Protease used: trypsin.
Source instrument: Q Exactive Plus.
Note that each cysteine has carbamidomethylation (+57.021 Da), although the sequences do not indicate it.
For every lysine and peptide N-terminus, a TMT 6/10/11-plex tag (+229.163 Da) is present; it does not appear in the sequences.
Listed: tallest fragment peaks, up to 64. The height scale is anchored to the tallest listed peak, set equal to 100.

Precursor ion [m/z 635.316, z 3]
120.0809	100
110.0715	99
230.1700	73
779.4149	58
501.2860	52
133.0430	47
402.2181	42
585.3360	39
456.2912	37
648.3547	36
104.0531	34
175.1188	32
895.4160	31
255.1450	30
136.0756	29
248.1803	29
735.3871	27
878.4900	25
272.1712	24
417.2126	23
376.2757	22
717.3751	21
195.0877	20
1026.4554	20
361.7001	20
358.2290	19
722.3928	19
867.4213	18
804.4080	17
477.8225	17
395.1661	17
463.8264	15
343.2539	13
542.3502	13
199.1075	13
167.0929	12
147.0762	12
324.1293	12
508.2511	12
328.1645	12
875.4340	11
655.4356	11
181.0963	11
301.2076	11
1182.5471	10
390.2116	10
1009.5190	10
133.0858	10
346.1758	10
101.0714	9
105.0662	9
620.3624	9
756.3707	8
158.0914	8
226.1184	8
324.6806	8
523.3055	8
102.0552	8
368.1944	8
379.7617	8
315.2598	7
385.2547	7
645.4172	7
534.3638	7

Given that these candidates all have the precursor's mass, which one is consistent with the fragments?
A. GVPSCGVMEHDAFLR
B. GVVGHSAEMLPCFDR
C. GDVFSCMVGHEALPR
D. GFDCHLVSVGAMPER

C (GDVFSCMVGHEALPR). Ion matches (b and y): 1 for A, 2 for B, 18 for C and 1 for D.

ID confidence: confident, 99%
Explained peaks:
ion	m/z
y1	175.1188
y2	272.1712
y3	385.2547
y4	456.2912
y5	585.3360
y6	722.3928
y6 2+	361.7001
y7	779.4149
y7 2+	390.2116
y8	878.4900
y9	1009.5190
b2	402.2181
b3	501.2860
b4	648.3547
b5	735.3871
b6	895.4160
b7	1026.4554
b9	1182.5471
y1-NH3	158.0914
y2-NH3	255.1450
b5-H2O	717.3751
a4	620.3624
a6	867.4213
int GH-CO	167.0929
int GH	195.0877
int GHE	324.1293
int GHEA	395.1661
E immonium	102.0552
M immonium	104.0531
H immonium	110.0715
F immonium	120.0809
C(cam) immonium	133.0430
cleaved tag	230.1700